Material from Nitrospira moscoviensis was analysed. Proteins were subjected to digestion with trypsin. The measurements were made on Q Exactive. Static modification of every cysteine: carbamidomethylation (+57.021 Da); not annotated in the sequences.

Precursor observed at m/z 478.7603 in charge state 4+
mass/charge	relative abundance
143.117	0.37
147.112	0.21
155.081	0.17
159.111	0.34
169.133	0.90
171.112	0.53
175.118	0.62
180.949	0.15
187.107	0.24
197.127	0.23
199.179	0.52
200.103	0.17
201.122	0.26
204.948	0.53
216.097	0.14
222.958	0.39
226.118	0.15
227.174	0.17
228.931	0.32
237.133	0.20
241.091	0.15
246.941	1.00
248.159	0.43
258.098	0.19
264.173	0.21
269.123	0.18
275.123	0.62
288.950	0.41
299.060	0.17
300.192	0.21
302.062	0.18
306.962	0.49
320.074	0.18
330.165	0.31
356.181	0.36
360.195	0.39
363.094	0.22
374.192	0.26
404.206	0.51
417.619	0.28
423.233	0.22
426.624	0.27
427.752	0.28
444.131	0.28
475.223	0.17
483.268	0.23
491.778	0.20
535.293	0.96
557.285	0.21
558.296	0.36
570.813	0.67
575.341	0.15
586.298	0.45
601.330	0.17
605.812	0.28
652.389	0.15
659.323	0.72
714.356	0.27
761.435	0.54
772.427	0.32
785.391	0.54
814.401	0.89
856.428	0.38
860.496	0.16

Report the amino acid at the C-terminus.
Arginine (R)

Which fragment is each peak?
175.118 (y1) | 264.173 (y4^2+) | 427.752 (y8^2+) | 491.778 (y9^2+) | 535.293 (y10^2+) | 570.813 (y11^2+) | 275.123 (b2) | 374.192 (b3) | 237.133 (b4^2+) | 659.323 (b6) | 330.165 (b6^2+) | 652.389 (y6-17) | 483.268 (y9-17^2+) | 356.181 (b3-18)

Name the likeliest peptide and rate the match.
HHVVADLASQNAAAPVRR
Est. probability: 99%
Likely co-fragmented peptide: VAAQYFTR, charge 2, m/z 478.25; its peaks: 171.112 (b2) | 423.233 (y3) | 586.298 (y4) | 714.356 (y5) | 785.391 (y6) | 856.428 (y7)